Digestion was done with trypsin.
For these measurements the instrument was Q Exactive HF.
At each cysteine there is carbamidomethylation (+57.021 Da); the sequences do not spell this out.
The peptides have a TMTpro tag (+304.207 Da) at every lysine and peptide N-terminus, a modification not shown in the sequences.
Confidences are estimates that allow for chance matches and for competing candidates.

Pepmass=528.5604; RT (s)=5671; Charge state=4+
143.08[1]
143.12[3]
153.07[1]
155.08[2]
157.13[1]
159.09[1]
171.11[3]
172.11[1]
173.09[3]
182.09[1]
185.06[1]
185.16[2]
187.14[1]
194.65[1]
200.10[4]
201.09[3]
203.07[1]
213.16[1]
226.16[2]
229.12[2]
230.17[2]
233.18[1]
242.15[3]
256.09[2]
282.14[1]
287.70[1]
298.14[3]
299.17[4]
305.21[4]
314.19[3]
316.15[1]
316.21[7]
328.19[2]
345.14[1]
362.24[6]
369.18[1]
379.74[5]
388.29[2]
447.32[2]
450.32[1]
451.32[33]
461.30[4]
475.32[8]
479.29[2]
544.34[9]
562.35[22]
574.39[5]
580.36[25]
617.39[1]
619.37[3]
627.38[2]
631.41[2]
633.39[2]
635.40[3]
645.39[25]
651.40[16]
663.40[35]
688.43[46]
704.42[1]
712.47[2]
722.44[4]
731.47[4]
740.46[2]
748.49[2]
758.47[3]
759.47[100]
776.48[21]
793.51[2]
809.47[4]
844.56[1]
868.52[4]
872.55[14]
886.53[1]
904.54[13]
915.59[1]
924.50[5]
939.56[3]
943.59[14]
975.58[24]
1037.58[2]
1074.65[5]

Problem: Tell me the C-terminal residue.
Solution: K (lysine).

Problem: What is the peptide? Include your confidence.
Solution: GLSTLQAVLDSAAEK [confident, 99%]

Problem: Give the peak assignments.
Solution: 143.08 (int(AA)); 143.12 (int(AV-CO)); 171.11 (int(AV)); 172.11 (int(QA-CO)); 173.09 (int(AE-CO)); 185.06 (int(DS-H2O)); 185.16 (int(VL-CO)); 200.10 (int(QA)); 201.09 (int(AE)); 203.07 (int(DS)); 213.16 (int(VL)); 226.16 (y1++); 229.12 (int(LD)); 242.15 (int(LQ)); 298.14 (int(LDS-H2O)); 299.17 (int(QAV)); 305.21 (cleaved tag); 316.15 (int(LDS)); 328.19 (int(VLD)); 345.14 (int(DSAA)); 362.24 (b1+); 447.32 (a2+); 451.32 (y1+); 475.32 (b2+); 544.34 (b3-H2O+); 562.35 (b3+); 580.36 (y2+); 633.39 (y3-H2O+); 635.40 (a4+); 645.39 (b4-H2O+); 651.40 (y3+); 663.40 (b4+); 704.42 (y4-H2O+); 722.44 (y4+); 748.49 (a5+); 758.47 (b5-H2O+); 776.48 (b5+); 809.47 (y5+); 886.53 (b6-H2O+); 904.54 (b6+); 924.50 (y6+); 975.58 (b7+); 1037.58 (y7+); 1074.65 (b8+)

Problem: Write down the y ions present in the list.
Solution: y1, y2, y3, y4, y5, y6 and y7.

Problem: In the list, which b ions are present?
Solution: b1, b2, b3, b4, b5, b6, b7 and b8.

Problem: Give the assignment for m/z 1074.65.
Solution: The signal at m/z 1074.65 corresponds to b8+, namely the first 8 residues (GLSTLQAV), charge 1+.